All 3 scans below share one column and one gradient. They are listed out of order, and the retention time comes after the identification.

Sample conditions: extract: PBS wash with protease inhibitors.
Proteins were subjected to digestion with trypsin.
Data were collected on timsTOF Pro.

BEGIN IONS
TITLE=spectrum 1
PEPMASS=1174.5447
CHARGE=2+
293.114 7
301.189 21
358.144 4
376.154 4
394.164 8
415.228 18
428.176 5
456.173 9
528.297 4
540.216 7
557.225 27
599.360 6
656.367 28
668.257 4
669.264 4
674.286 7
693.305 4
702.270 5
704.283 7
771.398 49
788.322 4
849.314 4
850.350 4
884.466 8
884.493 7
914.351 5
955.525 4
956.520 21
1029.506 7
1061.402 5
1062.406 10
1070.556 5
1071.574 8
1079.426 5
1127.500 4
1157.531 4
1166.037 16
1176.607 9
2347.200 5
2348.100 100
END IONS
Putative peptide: YEYTYETESLNALN(deam)GAINGPK (confidence 0.99)
Matched peaks:
m/z 293.114: b2
m/z 301.189: y3
m/z 376.154: internal-EYT-H2O
m/z 394.164: internal-EYT
m/z 415.228: y4
m/z 428.176: a3
m/z 456.173: b3
m/z 557.225: b4
m/z 599.360: y6
m/z 656.367: y7
m/z 702.270: b5-H2O
m/z 771.398: y8
m/z 849.314: b6
m/z 884.493: y9
m/z 955.525: y10
m/z 1061.402: b8-H2O
m/z 1079.426: b8
m/z 1166.037: precursor-NH3++
m/z 2348.100: precursor
tR = 51.3 min

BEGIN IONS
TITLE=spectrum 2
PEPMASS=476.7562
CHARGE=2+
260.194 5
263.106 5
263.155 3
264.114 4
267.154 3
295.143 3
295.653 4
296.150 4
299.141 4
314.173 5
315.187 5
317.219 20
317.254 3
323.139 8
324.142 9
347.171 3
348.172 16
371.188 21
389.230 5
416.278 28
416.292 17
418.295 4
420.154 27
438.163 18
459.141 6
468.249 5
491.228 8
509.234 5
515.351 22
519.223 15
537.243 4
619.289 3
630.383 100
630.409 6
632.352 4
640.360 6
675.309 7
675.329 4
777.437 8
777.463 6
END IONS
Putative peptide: (fo)-FFDVVGLK (confidence 0.85); something else (confidence 0.15)
Matched peaks:
m/z 260.194: y2
m/z 295.143: a2
m/z 314.173: internal-DVV
m/z 317.219: y3
m/z 323.139: b2
m/z 389.230: y7++
m/z 416.292: y4
m/z 420.154: b3-H2O
m/z 438.163: b3
m/z 468.249: precursor-NH3++
m/z 515.351: y5
m/z 519.223: b4-H2O
m/z 537.243: b4
m/z 630.383: y6
m/z 675.309: b6-H2O
m/z 777.463: y7
tR = 71.3 min

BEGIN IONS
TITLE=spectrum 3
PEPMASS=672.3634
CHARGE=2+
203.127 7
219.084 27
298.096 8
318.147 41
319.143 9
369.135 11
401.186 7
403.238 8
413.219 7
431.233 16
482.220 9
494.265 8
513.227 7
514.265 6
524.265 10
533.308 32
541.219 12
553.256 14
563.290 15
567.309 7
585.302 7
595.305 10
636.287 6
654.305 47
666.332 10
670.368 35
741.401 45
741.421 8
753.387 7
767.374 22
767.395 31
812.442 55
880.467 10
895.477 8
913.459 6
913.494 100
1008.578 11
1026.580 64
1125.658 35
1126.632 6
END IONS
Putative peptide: SMVLTAAHC(cam)LIK (confidence 0.99)
Matched peaks:
m/z 219.084: b2
m/z 298.096: internal-HC(cam)
m/z 318.147: b3
m/z 369.135: internal-AHC(cam)
m/z 403.238: a4
m/z 413.219: b4-H2O
m/z 431.233: b4
m/z 482.220: internal-AHC(cam)L
m/z 514.265: b5-H2O
m/z 524.265: internal-HC(cam)LI
m/z 533.308: y4
m/z 585.302: b6-H2O
m/z 670.368: y5
m/z 741.401: y6
m/z 812.442: y7
m/z 895.477: y8-H2O
m/z 913.494: y8
m/z 1008.578: y9-H2O
m/z 1026.580: y9
m/z 1125.658: y10
tR = 42.7 min